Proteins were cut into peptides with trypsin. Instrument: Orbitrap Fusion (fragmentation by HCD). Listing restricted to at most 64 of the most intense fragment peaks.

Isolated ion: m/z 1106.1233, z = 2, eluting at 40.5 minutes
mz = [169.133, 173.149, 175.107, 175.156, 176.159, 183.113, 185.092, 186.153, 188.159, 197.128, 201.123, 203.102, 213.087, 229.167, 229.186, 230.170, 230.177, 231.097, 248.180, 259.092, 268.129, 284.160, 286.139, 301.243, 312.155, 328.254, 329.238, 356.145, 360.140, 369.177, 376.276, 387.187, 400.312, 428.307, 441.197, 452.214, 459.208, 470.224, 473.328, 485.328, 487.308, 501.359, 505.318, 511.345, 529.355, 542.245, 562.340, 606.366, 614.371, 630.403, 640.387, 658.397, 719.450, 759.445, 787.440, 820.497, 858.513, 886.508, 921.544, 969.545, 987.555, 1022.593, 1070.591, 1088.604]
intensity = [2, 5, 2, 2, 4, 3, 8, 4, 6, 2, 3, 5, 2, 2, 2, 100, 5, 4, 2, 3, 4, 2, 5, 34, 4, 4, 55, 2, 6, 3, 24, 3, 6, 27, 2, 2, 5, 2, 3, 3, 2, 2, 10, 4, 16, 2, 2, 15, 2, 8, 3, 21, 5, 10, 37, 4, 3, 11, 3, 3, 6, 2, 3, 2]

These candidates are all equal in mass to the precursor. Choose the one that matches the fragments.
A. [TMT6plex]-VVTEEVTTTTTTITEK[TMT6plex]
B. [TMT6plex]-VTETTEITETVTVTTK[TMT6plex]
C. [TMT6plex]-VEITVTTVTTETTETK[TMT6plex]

Best fit: A
How many b and y ions match? 15 for A, 2 for B and 3 for C.

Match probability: 0.99
Fragment assignments:
175.107 → int TT-CO
183.113 → int VT-H2O
185.092 → int TT-H2O
201.123 → int VT
203.102 → int TT
213.087 → int TE-H2O
230.170 → whole tag
231.097 → int TE
259.092 → int EE
301.243 → a1
329.238 → b1
360.140 → int TEE
376.276 → y1
400.312 → a2
428.307 → b2
459.208 → int VTEE
487.308 → y2-H2O
501.359 → a3
505.318 → y2
511.345 → b3-H2O
529.355 → b3
606.366 → y3
630.403 → a4
640.387 → b4-H2O
658.397 → b4
719.450 → y4
759.445 → a5
787.440 → b5
820.497 → y5
858.513 → a6
886.508 → b6
921.544 → y6
969.545 → b7-H2O
987.555 → b7
1022.593 → y7
1070.591 → b8-H2O
1088.604 → b8